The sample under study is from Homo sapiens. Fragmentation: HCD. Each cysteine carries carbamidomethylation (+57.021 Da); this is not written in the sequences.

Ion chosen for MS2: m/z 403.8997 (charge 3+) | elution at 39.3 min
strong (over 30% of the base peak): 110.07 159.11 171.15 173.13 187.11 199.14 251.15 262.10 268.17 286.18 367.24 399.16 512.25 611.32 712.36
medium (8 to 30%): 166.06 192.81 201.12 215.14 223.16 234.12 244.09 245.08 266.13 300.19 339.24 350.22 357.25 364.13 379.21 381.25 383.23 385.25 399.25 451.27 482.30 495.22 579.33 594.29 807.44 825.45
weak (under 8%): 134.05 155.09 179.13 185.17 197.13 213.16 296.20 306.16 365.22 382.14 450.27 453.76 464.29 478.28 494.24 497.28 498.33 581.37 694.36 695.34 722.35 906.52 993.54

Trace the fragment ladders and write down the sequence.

Precursor record: m/z 403.8997 | charge 3+ | neutral mass 1208.677 Da.

y ladder (C-terminus first), start = water + proton (19.018):
y1 134.05: +115.03 = D
y2 262.10: +128.05 = Q
y3 399.16: +137.06 = H
y4 512.25: +113.09 = L/I
y5 611.32: +99.07 = V
y6 712.36: +101.04 = T
y7 825.45: +113.09 = L/I
Going from the last y ion to the whole peptide (MH+): 384.23 = an unresolved gap

Take a proton (1.007) as the start and read the b series from the N-terminus:
b2 199.14: +198.13 = a mass that would fit V + V
b3 286.18: +87.04 = S
b4 385.25: +99.07 = V
b5 498.33: +113.08 = L/I

Partial sequence: [198.13 Da]SVLTVLHQD. L is written for L/I.

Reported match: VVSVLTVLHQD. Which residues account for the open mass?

198.13: VV, 198.137 by calculation
The peptide's calculated mass is 1208.676 Da.

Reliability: high, 99%
Peak identities: immonium H 110.07; y1 134.05; internal-VS-CO 159.11; a2 171.15; internal-TV-CO 173.13; internal-VL-CO 185.17; internal-VS 187.11; internal-LT-H2O 197.13; b2 199.14; internal-TV 201.12; internal-VL 213.16; internal-LT 215.14; internal-LH-CO 223.16; y2-H2O 244.09; y2-NH3 245.08; internal-LH 251.15; y2 262.10; internal-HQ 266.13; b3-H2O 268.17; b3 286.18; internal-SVL 300.19; y5 2+ 306.16; internal-VLH 350.22; a4 357.25; b4-H2O 367.24; internal-LHQ 379.21; y3-NH3 382.14; b4 385.25; y3 399.16; internal-TVLH 451.27; y8-H2O 2+ 453.76; internal-VLHQ 478.28; y4-H2O 494.24; y4-NH3 495.22; y9-H2O 2+ 497.28; b5 498.33; y4 512.25; b6-H2O 581.37; y5-NH3 594.29; y5 611.32; y6-H2O 694.36; y6-NH3 695.34; y6 712.36; y7-H2O 807.44; y7 825.45; y8-H2O 906.52; y9-H2O 993.54